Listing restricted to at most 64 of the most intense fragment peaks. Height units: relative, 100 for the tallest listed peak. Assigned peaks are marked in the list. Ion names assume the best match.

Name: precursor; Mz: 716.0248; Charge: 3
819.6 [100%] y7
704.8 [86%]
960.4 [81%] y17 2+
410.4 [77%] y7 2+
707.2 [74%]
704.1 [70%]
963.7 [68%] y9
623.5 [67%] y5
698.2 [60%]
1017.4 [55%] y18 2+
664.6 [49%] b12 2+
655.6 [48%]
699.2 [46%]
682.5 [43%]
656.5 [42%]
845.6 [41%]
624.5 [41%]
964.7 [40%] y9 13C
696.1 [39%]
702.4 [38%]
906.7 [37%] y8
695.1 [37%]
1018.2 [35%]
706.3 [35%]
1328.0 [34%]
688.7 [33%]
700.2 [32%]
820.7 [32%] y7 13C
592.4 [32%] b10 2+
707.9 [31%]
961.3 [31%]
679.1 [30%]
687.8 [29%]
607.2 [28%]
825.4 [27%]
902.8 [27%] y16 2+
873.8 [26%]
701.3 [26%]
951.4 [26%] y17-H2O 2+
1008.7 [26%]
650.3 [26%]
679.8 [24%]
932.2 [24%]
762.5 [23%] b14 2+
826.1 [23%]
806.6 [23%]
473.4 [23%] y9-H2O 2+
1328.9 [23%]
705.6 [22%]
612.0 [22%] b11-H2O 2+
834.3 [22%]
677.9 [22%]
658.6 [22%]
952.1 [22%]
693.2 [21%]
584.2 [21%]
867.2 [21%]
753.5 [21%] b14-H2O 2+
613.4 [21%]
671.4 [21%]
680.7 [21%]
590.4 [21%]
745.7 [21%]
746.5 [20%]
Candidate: INDTNLHEFVGSPVFVSDR (high)
Monoisotopic mass: 2145.0491 Da
Error: +1.6 ppm
Explained intensity: 34%
Backbone bonds with an ion: 7 of 18
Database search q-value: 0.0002
Measured neutral mass: 2145.053 Da
Residues whose order the peaks leave open: T4-V10, P13-V14, F15-R19

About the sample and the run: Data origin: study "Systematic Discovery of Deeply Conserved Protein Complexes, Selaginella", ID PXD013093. The sample comes from Selaginella moellendorffii. Co-fractionation mass spectrometry of a native protein extract from the spike moss Selaginella moellendorffii to discover conserved protein complexes. One extract from green tissue was separated by size exclusion chromatography and by a triple-column ion exchange series, and each fraction was analysed by LC-MS/MS. Experimental condition: run type: fraction series; material: green tissue; extract: native protein extract, size exclusion chromatography; fraction: SEC fraction 12. Cleavage enzyme: trypsin. MS instrument: Orbitrap Fusion Lumos. Expect fragment mass errors of up to 0.5 m/z.